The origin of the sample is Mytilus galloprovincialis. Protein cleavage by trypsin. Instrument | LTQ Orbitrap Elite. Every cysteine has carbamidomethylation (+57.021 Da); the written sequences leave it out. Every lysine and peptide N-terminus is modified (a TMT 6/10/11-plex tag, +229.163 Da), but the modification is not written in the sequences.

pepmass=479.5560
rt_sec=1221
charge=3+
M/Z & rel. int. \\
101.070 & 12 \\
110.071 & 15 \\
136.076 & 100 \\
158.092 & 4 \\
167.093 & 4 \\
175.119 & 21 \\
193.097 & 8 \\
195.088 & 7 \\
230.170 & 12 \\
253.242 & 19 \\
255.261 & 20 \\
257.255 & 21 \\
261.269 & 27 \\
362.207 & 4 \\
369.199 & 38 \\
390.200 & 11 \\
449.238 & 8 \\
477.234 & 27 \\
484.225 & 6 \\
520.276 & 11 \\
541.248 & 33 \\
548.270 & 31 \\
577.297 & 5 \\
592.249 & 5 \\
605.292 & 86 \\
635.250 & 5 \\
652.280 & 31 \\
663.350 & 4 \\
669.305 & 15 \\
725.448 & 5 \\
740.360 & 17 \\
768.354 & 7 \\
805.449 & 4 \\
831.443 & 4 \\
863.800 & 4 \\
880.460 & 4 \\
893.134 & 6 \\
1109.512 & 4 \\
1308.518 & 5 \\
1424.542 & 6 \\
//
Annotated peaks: [(101.070, "imm. Q"), (110.071, "imm. H"), (136.076, "imm. Y"), (158.092, "y1-NH3"), (167.093, "internal-GH-CO"), (175.119, "y1"), (195.088, "internal-GH"), (230.170, "whole tag"), (362.207, "a1"), (369.199, "y3"), (390.200, "b1"), (449.238, "a2"), (477.234, "b2"), (484.225, "y4"), (520.276, "a3"), (541.248, "y5"), (548.270, "b3"), (577.297, "a4"), (605.292, "b4"), (652.280, "y6-NH3"), (669.305, "y6"), (740.360, "a5"), (768.354, "b5")]
Leading candidate: CSAGYQGDGHR, probability 0.99
Mods: only the fixed ones; Molecular formula: C55[13C]4H90N19[15N]O20S; Theoretical neutral mass: 1435.6466 Da; Mass error: -0.3 ppm; Matched intensity: 77%; Backbone bonds with an ion: 9 of 10; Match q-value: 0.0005; Species: Mytilus galloprovincialis; Order not shown by the fragments: G9-H10